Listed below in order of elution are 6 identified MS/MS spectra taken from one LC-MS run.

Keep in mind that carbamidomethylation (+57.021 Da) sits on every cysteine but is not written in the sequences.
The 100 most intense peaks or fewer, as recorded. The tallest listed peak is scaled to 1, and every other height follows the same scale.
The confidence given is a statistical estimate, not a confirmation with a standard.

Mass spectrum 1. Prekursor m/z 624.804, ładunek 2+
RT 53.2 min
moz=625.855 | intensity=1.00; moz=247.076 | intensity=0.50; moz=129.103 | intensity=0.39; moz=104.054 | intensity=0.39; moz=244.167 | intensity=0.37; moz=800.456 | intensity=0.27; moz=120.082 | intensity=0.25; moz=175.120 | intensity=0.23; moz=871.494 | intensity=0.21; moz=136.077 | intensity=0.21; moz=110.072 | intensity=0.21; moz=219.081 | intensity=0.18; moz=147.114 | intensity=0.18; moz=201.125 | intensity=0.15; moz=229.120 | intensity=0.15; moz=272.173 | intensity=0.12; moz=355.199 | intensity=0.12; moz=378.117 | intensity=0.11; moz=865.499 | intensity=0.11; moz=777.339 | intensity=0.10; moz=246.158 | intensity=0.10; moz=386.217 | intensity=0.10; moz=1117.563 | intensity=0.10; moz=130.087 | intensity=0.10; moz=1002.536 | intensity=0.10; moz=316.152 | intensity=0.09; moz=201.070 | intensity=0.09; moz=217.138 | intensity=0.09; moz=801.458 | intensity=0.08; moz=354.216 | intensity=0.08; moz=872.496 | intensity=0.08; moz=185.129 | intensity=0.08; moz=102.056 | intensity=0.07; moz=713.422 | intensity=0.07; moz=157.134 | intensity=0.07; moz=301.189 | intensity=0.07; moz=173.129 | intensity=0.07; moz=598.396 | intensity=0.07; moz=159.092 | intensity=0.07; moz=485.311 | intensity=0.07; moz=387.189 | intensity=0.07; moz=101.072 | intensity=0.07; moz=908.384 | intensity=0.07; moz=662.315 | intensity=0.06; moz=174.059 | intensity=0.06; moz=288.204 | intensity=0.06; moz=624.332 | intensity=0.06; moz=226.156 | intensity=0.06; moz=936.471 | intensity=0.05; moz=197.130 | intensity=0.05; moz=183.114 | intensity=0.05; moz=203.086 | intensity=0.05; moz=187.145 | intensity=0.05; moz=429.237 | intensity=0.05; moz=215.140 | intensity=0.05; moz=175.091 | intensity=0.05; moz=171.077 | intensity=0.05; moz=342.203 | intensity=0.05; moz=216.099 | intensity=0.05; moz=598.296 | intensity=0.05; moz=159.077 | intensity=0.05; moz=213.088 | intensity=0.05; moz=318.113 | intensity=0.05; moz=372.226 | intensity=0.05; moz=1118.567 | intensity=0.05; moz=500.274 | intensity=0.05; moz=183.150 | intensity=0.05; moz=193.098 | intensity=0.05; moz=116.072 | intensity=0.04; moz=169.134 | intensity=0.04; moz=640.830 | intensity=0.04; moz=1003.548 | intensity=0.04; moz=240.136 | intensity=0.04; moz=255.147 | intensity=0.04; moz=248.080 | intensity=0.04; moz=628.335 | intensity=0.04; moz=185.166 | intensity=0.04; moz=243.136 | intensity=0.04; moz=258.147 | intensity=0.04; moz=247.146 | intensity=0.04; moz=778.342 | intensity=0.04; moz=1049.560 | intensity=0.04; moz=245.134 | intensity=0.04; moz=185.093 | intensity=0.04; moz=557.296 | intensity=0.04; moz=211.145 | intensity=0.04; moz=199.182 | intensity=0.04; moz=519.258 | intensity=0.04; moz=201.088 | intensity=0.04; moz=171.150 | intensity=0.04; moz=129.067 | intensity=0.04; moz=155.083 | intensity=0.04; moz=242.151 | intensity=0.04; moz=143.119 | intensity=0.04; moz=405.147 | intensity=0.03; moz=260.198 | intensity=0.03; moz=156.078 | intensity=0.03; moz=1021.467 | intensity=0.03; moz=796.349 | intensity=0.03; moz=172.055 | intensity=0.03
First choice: MDMASDILQPK - 99%
Formula: C52H89N13O18S2; Order not shown by the fragments: none
Peak assignments: 147.11 y1 | 244.17 y2 | 372.23 y3 | 485.31 y4 | 598.40 y5 | 713.42 y6 | 800.46 y7 | 871.49 y8 | 1002.54 y9 | 1117.56 y10 | 247.08 b2 | 378.12 b3 | 129.10 y1-H2O | 130.09 y1-NH3 | 226.16 y2-H2O | 354.22 y3-H2O | 355.20 y3-NH3 | 219.08 a2 | 316.15 SDI internal | 318.11 DMA internal | 342.20 DIL internal | 387.19 ASDI internal | 405.15 DMAS internal | 429.24 SDIL internal | 101.07 Imm-Q | 104.05 Imm-M | 248.08 b2 isotope | 801.46 y7 isotope | 872.50 y8 isotope | 1003.55 y9 isotope | 1118.57 y10 isotope

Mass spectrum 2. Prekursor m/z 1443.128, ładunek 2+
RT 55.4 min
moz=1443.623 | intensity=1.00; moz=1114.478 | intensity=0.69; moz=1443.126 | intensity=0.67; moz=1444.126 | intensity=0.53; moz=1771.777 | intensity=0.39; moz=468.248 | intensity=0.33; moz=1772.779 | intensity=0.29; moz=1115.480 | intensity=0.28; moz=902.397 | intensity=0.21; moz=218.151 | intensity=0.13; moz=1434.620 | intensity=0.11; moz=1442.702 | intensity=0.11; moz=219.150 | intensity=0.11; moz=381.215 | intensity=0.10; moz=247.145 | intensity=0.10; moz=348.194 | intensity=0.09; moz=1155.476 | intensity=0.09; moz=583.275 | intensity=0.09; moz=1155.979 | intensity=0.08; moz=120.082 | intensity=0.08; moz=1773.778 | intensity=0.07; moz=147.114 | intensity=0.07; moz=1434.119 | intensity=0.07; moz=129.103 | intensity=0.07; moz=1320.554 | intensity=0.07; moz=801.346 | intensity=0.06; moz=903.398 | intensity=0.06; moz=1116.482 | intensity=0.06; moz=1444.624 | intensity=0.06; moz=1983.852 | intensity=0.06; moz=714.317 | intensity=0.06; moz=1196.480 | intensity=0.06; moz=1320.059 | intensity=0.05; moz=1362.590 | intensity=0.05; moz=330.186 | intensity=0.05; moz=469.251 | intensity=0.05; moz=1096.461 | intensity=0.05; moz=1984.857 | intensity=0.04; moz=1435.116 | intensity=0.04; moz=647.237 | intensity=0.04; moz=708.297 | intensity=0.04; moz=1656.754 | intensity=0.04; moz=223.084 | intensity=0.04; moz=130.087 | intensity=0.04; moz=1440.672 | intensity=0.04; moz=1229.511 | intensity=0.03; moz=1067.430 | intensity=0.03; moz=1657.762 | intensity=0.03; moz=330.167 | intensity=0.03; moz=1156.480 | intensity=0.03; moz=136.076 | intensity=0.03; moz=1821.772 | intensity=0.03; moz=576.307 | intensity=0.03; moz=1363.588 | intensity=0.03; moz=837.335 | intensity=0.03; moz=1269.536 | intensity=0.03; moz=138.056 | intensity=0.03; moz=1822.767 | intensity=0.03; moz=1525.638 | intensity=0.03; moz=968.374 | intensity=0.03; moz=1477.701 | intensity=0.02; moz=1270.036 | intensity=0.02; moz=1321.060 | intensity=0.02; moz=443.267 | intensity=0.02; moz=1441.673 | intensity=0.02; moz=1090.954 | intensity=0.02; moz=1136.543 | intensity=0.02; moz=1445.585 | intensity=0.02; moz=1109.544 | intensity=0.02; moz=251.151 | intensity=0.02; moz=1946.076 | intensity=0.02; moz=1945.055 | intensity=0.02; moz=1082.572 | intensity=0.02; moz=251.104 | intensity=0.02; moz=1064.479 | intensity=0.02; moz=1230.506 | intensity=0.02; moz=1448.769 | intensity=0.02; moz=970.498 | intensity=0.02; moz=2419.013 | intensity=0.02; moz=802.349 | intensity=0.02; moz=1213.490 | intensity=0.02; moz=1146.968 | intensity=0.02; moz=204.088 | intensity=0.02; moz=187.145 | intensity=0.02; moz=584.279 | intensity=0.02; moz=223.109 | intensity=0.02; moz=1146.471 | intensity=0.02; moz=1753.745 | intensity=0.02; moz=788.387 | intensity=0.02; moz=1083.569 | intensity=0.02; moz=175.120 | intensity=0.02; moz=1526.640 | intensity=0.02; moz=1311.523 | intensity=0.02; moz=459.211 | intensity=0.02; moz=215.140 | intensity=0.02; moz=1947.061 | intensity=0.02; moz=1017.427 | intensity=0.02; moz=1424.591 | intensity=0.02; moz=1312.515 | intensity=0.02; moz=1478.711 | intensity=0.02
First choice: FVTLDETEEGYRSEDPDTSMDSYAK - 99%
Formula: C122H181N29O50S; Order not shown by the fragments: F1-V2, L4-D5, T7-E9, G10-R12, S13-E14
Peak assignments: 147.11 y1 | 218.15 y2 | 381.22 y3 | 468.25 y4 | 583.28 y5 | 714.32 y6 | 801.35 y7 | 902.40 y8 | 1017.43 y9 | 1114.48 y10 | 1229.51 y11 | 1445.59 y13 | 1821.77 y16 | 1090.95 y19++ | 1155.48 y20++ | 1269.54 y22++ | 1320.06 y23++ | 247.15 b2 | 348.19 b3 | 576.31 b5 | 1064.48 b9 | 1440.67 b12 | 1656.75 b14 | 1771.78 b15 | 1983.85 b17 | 129.10 y1-H2O | 130.09 y1-NH3 | 1096.46 y10-H2O | 1146.47 y20-H2O++ | 330.19 b3-H2O | 443.27 b4-H2O | 788.39 b7-H2O | 219.15 a2 | 1434.12 precursor-H2O++ | 1443.13 precursor++ | 187.15 TL-CO internal | 215.14 TL internal | 223.11 SY-CO internal | 251.10 SY internal | 330.17 TLD internal | 459.21 TLDE internal | 647.24 PDTSMD internal | 120.08 Imm-F | 136.08 Imm-Y | 469.25 y4 isotope | 584.28 y5 isotope | 802.35 y7 isotope | 903.40 y8 isotope | 1115.48 y10 isotope | 1116.48 y10 2nd isotope | 1146.97 y20-H2O++ isotope | 1155.98 y20++ isotope | 1156.48 y20++ 2nd isotope | 1230.51 y11 isotope | 1270.04 y22++ isotope | 1320.55 y23++ isotope | 1321.06 y23++ 2nd isotope | 1434.62 precursor-H2O++ isotope | 1435.12 precursor-H2O++ 2nd isotope | 1441.67 b12 isotope | 1443.62 precursor++ isotope | 1444.13 precursor++ 2nd isotope | 1444.62 precursor++ 3rd isotope | 1657.76 b14 isotope | 1772.78 b15 isotope | 1773.78 b15 2nd isotope | 1822.77 y16 isotope | 1984.86 b17 isotope

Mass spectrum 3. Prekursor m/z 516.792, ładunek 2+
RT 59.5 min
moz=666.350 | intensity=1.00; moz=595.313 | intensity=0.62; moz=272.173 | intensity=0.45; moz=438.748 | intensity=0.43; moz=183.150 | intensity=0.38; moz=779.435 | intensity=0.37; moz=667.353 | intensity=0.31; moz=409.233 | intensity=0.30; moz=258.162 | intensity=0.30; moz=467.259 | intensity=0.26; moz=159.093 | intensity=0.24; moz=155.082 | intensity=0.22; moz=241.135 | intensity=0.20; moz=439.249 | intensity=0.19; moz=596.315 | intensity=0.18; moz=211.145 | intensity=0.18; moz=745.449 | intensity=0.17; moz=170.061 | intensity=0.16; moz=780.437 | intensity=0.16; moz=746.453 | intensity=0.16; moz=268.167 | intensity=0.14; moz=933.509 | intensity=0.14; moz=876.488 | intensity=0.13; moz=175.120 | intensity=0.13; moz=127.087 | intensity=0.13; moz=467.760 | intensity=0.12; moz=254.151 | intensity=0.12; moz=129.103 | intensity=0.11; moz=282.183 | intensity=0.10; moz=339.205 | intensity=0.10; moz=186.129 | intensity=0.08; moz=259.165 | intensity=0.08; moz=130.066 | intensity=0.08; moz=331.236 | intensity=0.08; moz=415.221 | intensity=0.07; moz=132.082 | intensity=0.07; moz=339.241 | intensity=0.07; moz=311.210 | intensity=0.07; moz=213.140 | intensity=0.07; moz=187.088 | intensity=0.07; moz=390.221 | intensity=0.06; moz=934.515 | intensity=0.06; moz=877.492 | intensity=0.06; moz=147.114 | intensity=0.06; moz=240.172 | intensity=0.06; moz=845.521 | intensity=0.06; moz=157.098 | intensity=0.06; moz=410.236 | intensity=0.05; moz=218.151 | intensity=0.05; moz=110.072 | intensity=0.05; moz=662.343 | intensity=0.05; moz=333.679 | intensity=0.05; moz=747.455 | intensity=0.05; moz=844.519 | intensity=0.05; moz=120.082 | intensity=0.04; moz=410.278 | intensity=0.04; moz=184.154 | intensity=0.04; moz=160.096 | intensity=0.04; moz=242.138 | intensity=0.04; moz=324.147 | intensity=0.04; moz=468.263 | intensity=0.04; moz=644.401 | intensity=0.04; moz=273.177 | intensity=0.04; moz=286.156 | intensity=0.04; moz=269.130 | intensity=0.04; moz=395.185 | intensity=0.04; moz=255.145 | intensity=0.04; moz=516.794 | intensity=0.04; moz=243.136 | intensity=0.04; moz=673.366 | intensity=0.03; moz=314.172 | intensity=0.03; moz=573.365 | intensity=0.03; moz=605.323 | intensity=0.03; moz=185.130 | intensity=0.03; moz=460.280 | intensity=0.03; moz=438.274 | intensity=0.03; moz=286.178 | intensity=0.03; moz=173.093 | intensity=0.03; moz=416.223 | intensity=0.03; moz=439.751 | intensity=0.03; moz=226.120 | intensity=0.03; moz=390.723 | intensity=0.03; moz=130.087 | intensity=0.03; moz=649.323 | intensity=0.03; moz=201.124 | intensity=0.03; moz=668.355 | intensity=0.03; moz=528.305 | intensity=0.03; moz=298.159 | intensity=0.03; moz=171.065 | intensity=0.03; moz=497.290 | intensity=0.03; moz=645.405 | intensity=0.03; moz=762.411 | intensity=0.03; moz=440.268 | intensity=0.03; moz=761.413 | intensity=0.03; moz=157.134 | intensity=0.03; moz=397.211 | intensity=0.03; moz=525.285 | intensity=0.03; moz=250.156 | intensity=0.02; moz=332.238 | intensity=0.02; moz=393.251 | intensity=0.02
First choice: VGPLAWHPR - 99%
Formula: C49H73N15O10; Order not shown by the fragments: none
Peak assignments: 175.12 y1 | 272.17 y2 | 409.23 y3 | 595.31 y4 | 298.16 y4++ | 666.35 y5 | 333.68 y5++ | 779.44 y6 | 390.22 y6++ | 876.49 y7 | 438.75 y7++ | 933.51 y8 | 467.26 y8++ | 157.10 b2 | 254.15 b3 | 438.27 b5 | 761.41 b7 | 255.15 y2-NH3 | 649.32 y5-NH3 | 762.41 y6-NH3 | 129.10 a2 | 410.28 a5 | 516.79 precursor++ | 127.09 GP-CO internal | 155.08 GP internal | 157.13 LA-CO internal | 183.15 PL-CO internal | 185.13 LA internal | 211.15 PL internal | 268.17 GPL internal | 282.18 PLA internal | 324.15 WH internal | 339.21 GPLA internal | 395.19 AWH internal | 468.26 PLAW internal | 605.32 PLAWH internal | 110.07 Imm-H | 159.09 Imm-W | 160.10 Imm-W isotope | 184.15 PL-CO internal isotope | 273.18 y2 isotope | 390.72 y6++ isotope | 410.24 y3 isotope | 439.25 y7++ isotope | 439.75 y7++ 2nd isotope | 467.76 y8++ isotope | 596.32 y4 isotope | 667.35 y5 isotope | 668.36 y5 2nd isotope | 780.44 y6 isotope | 877.49 y7 isotope | 934.52 y8 isotope

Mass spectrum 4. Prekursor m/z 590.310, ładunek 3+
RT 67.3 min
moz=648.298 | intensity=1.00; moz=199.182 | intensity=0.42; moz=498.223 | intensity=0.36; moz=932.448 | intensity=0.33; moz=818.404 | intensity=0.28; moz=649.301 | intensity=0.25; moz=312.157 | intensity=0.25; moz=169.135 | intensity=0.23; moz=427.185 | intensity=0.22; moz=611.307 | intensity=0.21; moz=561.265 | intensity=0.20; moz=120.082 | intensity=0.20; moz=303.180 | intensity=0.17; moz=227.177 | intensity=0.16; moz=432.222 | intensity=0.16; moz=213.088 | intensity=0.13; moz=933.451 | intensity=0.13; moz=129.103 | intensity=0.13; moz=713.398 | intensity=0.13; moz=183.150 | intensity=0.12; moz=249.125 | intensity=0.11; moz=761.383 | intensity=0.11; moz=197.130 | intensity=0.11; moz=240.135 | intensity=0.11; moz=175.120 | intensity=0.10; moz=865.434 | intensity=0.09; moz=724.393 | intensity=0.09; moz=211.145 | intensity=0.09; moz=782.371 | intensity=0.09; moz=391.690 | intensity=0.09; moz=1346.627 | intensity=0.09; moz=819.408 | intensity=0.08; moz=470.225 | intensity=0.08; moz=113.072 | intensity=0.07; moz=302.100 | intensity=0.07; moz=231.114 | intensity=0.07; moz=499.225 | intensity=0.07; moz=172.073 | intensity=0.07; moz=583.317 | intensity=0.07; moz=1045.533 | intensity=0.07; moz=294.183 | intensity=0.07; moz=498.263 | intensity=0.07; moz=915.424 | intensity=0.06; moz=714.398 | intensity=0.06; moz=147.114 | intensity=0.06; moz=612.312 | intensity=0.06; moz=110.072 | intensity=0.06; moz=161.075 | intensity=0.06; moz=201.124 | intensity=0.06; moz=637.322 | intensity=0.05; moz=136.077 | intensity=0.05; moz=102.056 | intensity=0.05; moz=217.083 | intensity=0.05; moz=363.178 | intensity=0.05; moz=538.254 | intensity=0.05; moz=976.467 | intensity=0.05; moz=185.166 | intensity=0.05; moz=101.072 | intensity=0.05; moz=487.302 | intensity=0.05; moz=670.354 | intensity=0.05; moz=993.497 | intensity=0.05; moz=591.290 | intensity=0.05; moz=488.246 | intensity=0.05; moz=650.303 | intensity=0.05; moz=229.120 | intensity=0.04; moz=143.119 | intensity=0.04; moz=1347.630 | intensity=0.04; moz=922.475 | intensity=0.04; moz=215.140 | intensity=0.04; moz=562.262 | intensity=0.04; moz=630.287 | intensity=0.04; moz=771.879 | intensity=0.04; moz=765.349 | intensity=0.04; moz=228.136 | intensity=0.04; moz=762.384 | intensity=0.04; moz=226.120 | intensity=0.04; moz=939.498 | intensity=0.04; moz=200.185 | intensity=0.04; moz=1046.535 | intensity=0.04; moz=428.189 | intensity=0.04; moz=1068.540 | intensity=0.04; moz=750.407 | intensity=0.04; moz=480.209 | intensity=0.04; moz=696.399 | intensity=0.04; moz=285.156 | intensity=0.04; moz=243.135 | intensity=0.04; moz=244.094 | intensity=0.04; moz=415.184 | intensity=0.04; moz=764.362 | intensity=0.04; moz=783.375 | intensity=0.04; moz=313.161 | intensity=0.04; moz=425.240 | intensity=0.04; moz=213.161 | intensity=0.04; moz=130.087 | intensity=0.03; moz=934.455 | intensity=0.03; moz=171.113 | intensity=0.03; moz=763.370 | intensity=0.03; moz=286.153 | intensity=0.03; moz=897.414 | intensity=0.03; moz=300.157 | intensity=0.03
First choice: LLPVDDAINGLSEEQR - 99%
Formula: C75H125N21O28; Order not shown by the fragments: P3-V4, D5-A7
Peak assignments: 175.12 y1 | 303.18 y2 | 432.22 y3 | 561.27 y4 | 648.30 y5 | 761.38 y6 | 818.40 y7 | 932.45 y8 | 1045.53 y9 | 1346.63 y12 | 771.88 y14++ | 227.18 b2 | 724.39 b7 | 286.15 y2-NH3 | 630.29 y5-H2O | 915.42 y8-NH3 | 763.37 y14-NH3++ | 199.18 a2 | 696.40 a7 | 285.16 ING internal | 300.16 DAI internal | 302.10 DDA internal | 312.16 PVD internal | 415.18 DDAI internal | 425.24 LPVD internal | 427.19 PVDD internal | 498.22 PVDDA internal | 611.31 PVDDAI internal | 101.07 Imm-Q | 102.06 Imm-E | 200.19 a2 isotope | 313.16 PVD internal isotope | 428.19 PVDD internal isotope | 499.23 PVDDA internal isotope | 612.31 PVDDAI internal isotope | 649.30 y5 isotope | 650.30 y5 2nd isotope | 762.38 y6 isotope | 819.41 y7 isotope | 933.45 y8 isotope | 934.46 y8 2nd isotope | 1046.54 y9 isotope | 1347.63 y12 isotope

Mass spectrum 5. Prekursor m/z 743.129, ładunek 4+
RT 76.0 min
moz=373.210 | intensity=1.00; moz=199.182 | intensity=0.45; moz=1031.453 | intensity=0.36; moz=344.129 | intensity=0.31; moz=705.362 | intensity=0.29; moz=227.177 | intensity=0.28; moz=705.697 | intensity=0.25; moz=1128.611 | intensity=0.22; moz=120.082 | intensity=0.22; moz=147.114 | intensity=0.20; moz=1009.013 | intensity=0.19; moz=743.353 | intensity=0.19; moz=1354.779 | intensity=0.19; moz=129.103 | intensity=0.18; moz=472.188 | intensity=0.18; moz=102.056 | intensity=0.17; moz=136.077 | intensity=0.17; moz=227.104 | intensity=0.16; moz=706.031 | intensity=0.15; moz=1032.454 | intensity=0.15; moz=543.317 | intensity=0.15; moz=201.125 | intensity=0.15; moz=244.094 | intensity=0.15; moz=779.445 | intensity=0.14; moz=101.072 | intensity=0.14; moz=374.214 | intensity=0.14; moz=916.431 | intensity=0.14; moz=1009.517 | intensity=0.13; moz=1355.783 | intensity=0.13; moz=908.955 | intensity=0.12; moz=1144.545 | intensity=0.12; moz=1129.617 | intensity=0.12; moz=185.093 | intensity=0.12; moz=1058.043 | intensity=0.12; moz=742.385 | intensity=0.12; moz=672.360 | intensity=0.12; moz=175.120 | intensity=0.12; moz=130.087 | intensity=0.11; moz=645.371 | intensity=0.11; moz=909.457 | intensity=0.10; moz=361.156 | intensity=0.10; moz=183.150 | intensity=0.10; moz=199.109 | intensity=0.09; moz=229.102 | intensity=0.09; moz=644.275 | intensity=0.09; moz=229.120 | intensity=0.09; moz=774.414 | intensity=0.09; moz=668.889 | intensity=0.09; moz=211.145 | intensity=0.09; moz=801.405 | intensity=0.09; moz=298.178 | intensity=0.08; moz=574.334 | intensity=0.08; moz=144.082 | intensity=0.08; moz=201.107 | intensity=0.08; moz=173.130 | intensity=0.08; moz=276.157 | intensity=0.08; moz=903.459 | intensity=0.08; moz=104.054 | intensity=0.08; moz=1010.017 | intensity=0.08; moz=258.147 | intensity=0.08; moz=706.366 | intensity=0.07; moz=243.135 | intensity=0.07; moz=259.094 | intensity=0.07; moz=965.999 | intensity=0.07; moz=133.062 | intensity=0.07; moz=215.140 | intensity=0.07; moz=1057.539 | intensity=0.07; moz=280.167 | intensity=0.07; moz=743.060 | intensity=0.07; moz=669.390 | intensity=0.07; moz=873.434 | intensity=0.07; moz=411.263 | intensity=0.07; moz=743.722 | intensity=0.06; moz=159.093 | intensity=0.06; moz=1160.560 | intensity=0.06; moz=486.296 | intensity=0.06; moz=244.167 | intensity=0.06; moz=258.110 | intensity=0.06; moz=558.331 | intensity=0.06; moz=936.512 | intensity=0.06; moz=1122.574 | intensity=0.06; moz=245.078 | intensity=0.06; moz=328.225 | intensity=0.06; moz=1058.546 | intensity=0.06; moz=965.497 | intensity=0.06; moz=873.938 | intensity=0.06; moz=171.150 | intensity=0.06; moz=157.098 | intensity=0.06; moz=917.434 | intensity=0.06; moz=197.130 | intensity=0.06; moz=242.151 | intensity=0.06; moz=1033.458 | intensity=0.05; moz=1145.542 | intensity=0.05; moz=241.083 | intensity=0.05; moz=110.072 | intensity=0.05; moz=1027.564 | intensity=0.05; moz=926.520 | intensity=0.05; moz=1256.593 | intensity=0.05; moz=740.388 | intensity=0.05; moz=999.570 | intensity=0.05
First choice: LLTTFPRPVTVEPMDQLDDEEGLPEK - 99%
Formula: C131H209N31O45S; Order not shown by the fragments: T4-E12, P13-Q16
Peak assignments: 147.11 y1 | 276.16 y2 | 373.21 y3 | 486.30 y4 | 543.32 y5 | 672.36 y6 | 801.41 y7 | 916.43 y8 | 1031.45 y9 | 1144.55 y10 | 227.18 b2 | 328.23 b3 | 1354.78 b12 | 129.10 y1-H2O | 130.09 y1-NH3 | 258.15 y2-H2O | 411.26 b4-H2O | 558.33 b5-H2O | 668.89 b12-H2O++ | 199.18 a2 | 344.13 PMD internal | 472.19 PMDQ internal | 101.07 Imm-Q | 102.06 Imm-E | 104.05 Imm-M | 120.08 Imm-F | 374.21 y3 isotope | 669.39 b12-H2O++ isotope | 917.43 y8 isotope | 1032.45 y9 isotope | 1033.46 y9 2nd isotope | 1145.54 y10 isotope | 1355.78 b12 isotope
Probably mixed in: IPSLAELETIEQEEASSRPK [z=3] - 211.15 b2 | 244.17 y2 | 298.18 b3 | 574.33 y5 | 645.37 y6 | 774.41 y7 | 903.46 y8 | 1160.56 y10

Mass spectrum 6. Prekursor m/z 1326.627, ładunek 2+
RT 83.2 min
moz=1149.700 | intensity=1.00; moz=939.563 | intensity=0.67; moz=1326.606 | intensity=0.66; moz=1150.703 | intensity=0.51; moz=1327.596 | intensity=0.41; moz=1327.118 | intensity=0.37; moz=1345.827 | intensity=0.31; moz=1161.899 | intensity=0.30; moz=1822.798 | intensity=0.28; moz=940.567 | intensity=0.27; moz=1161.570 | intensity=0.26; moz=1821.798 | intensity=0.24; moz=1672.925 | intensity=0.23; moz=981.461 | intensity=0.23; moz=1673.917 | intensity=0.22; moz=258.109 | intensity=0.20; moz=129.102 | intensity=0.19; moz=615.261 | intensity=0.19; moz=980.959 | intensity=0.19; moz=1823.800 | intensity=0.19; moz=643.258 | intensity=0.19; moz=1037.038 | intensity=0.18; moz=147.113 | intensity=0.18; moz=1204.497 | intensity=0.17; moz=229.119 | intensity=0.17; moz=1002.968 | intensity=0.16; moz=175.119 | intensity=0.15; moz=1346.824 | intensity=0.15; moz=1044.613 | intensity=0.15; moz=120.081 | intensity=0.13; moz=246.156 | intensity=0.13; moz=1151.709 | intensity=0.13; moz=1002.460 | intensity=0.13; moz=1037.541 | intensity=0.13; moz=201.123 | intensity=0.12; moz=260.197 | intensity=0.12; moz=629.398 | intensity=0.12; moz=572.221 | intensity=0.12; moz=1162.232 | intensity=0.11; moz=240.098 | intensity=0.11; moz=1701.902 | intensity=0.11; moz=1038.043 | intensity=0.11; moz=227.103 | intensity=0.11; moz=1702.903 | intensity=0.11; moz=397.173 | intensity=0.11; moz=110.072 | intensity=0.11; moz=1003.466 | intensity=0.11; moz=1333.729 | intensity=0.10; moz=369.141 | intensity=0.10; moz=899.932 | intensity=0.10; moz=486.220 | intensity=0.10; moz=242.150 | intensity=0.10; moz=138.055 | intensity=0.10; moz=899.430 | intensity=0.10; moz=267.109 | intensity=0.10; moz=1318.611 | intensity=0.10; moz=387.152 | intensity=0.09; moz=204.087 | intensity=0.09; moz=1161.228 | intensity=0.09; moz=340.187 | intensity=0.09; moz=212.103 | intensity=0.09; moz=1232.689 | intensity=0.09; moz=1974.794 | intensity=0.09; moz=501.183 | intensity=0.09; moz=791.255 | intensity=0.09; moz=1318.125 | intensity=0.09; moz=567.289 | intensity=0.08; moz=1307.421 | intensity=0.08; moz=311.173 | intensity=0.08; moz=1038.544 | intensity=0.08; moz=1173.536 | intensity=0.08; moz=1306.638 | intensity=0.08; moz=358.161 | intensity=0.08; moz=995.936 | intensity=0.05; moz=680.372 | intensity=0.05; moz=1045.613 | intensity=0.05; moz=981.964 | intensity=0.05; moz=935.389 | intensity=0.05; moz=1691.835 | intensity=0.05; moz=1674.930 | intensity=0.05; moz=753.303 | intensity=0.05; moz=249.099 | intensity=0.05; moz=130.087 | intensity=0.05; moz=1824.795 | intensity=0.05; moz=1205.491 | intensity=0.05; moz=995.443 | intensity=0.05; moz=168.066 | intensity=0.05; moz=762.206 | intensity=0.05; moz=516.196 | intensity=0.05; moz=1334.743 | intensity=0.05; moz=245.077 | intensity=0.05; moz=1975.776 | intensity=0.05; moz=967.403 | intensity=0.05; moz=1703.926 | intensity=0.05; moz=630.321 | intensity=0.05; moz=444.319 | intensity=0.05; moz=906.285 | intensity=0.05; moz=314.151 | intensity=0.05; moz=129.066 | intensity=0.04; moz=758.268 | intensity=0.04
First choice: EDLGMDDEGDDDPVPLPNVNAAILK - 99%
Formula: C112H178N28O44S; Order not shown by the fragments: E1-D2, G4-D12, P13-V14, P15-L16, P17-V19, N20-A21, A22-I23
Peak assignments: 147.11 y1 | 260.20 y2 | 444.32 y4 | 629.40 y6 | 939.56 y9 | 1149.70 y11 | 1345.83 y13 | 245.08 b2 | 358.16 b3 | 1307.42 b12 | 129.10 y1-H2O | 130.09 y1-NH3 | 397.17 b4-H2O | 758.27 b7-H2O | 311.17 PNV internal | 567.29 PNVNAA internal | 940.57 y9 isotope | 1150.70 y11 isotope | 1151.71 y11 2nd isotope | 1346.82 y13 isotope

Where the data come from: Sample from Homo sapiens. Recorded for this sample: material: kidney tissue; method: LC-MS/MS, Q Exactive HF. The fragmentation method was HCD.